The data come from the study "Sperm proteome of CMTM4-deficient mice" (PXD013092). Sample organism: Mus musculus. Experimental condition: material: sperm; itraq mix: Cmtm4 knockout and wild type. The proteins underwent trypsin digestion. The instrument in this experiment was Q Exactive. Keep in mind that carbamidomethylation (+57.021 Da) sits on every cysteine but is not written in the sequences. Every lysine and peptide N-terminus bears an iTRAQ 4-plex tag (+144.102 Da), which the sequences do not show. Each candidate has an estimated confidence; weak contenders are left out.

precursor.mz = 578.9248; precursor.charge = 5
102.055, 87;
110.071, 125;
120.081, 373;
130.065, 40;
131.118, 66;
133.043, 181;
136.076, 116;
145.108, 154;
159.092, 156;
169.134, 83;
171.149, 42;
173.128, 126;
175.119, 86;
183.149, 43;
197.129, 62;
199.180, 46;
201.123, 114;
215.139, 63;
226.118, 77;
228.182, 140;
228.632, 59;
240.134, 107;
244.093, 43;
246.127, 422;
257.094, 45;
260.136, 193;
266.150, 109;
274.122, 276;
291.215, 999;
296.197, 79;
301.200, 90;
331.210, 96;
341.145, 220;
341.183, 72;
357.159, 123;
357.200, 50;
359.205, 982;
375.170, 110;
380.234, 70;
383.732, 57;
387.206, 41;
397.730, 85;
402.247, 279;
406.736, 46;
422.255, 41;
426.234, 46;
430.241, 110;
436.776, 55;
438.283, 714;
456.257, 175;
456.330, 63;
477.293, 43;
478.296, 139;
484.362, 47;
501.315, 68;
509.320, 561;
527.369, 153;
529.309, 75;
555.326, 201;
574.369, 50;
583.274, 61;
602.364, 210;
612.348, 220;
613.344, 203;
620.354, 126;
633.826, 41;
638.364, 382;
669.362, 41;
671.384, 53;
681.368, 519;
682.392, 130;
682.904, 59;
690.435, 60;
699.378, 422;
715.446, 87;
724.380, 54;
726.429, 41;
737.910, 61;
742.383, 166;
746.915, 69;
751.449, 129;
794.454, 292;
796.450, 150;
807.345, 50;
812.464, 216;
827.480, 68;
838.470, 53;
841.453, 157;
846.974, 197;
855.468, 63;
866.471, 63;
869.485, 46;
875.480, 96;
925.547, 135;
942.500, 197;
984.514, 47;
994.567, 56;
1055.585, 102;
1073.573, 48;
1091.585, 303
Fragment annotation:
291.215	y1 +K
438.283	y2 +F
509.320	y3 +A
638.364	y4 +E
751.449	y5 +I
866.471	y6 +D
1091.585	y8 +PQ
682.392	y9++ +K
746.915	y10++ +E
796.450	y11++ +V
846.974	y12++ +T
260.136	b1 +D
359.205	b2 +V
456.257	b3 +P
555.326	b4 +V
612.348	b5 +G
699.378	b6 +S
812.464	b7 +I
925.547	b8 +I
620.354	y4-H2O
1073.573	y8-H2O
737.910	y10-H2O++
681.368	b6-H2O
794.454	b7-H2O
331.210	a2
671.384	a6
169.134	int(VP-CO)
173.128	int(SI-CO)
197.129	int(VP)
201.123	int(SI)
215.139	int(IT)
226.118	int(PQ)
244.093	int(QD)
246.127	int(IC-CO)
274.122	int(IC)
296.197	int(VPV)
341.145	int(PQD)
341.183	int(PVGS)
357.159	int(CIT-H2O)
375.170	int(CIT)
387.206	int(IIC)
402.247	int(EK)
501.315	int(VEK)
583.274	int(PQDIE)
602.364	int(TVEK)
613.344	int(KPQD)
102.055	imm. E
120.081	imm. F
133.043	imm. C(cam)
145.108	whole tag
Interpretation: DVPVGSIICITVEKPQDIEAFK, probability 99%
Modifications: only the fixed ones; Chemical formula: C122[13C]9H216N29[15N]3O38S; Calculated monoisotopic mass: 2889.5887 Da; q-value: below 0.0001; Source protein: Dihydrolipoyllysine-residue acetyltransferase component of pyruvate dehydrogenase complex, mitochondrial (Dlat, Q8BMF4); Residues: 155-176; Residues whose order the peaks leave open: C9-I10, P15-Q16